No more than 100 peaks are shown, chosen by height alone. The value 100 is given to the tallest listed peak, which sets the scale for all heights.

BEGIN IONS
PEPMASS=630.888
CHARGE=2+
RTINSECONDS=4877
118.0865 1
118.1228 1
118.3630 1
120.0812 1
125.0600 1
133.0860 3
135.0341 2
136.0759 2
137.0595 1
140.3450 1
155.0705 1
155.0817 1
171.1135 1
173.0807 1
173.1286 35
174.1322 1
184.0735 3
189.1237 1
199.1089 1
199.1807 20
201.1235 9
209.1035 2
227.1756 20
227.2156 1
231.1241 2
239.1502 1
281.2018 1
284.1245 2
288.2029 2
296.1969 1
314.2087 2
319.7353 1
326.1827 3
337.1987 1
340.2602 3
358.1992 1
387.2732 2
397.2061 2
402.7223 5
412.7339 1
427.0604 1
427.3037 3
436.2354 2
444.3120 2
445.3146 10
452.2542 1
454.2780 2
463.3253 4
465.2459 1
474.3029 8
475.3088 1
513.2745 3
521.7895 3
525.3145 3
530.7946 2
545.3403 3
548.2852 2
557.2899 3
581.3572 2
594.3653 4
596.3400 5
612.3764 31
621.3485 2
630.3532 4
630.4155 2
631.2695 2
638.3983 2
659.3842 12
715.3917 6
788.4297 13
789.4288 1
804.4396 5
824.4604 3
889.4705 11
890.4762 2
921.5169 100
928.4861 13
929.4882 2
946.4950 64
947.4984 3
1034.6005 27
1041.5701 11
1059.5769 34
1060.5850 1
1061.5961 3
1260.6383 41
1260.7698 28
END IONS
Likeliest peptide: LLLPGELAKHAV [99%]
Mods: none; Explained intensity: 36%; Precursor neutral mass: 1259.761 Da
Fragment annotation: y9 at 921.5169 | prec at 1260.7698 | y10 at 1034.6005 | a2 at 199.1807 | b2 at 227.1756 | int. PGELAK at 596.3400 | b3 at 340.2602 | y3 at 326.1827 | y8 at 824.4604 | y5 at 525.3145 | y4 at 454.2780 | int. PGE at 284.1245 | y6 at 638.3983 | int. LPGE at 397.2061 | int. AKH at 337.1987 | y9-H2O(2+) at 452.2542 | y8(2+) at 412.7339 | y2 at 189.1237 | y2-H2O at 171.1135 | y1 at 118.0865

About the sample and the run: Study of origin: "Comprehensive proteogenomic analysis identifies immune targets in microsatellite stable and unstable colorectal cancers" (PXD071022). In terms of species, the sample is from Homo sapiens. Recorded for this sample: material: primary tumor tissue (rectum); clinical group: rectum adenocarcinoma; extract: HLA class I peptides (W6/32 immunoprecipitation). Protease treatment was omitted before the peptides were measured. The experiment used Orbitrap Ascend as its mass spectrometer.